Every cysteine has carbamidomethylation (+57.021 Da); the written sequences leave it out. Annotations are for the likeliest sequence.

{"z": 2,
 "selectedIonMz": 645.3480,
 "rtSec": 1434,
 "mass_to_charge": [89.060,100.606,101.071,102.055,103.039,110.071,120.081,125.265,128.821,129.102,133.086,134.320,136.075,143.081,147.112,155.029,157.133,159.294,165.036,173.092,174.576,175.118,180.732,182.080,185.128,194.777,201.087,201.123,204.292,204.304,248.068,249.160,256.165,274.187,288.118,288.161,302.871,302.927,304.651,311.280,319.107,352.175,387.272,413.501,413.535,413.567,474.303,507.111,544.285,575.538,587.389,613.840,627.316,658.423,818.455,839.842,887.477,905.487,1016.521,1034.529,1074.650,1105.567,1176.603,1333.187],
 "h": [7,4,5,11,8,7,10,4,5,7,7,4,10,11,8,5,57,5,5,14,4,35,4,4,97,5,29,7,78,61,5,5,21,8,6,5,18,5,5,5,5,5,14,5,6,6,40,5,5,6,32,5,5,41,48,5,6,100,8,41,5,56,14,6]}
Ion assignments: y1 +R 175.12, y2 +V 274.19, y3 +L 387.27, y4 +S 474.30, y5 +L 587.39, y6 +A 658.42, y7 +C 818.46, y8 +S 905.49, y9 +Q(+0.98) 1034.53, y10 +A 1105.57, y11 +A 1176.60, b2 +LA 185.13, b3 +A 256.17, y8-H2O 887.48, y10-H2O²⁺ 544.29, a2 157.13, int(AA) 143.08, int(AQ(+0.98)-CO) 173.09, int(AQ(+0.98)) 201.09, int(LS) 201.12, int(SC) 248.07, int(AQ(+0.98)S) 288.12, int(SCA) 319.11
Hits:
1) LAAQ(+0.98)SCALSLVR | near certain, 99%
Mods: deamidation on Q4
Calculated mass: 1288.6809 Da
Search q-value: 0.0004
From protein: ATP-dependent RNA helicase A (Dhx9, O70133)
Organism: Mus musculus

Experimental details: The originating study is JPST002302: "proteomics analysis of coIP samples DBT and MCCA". Organism: Mus musculus. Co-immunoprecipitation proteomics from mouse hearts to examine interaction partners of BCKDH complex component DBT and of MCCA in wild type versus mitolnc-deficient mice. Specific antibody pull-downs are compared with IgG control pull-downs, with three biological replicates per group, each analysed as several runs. The sample: treatment: IgG control pull-down. Digest: trypsin. Acquired on Q Exactive with HCD.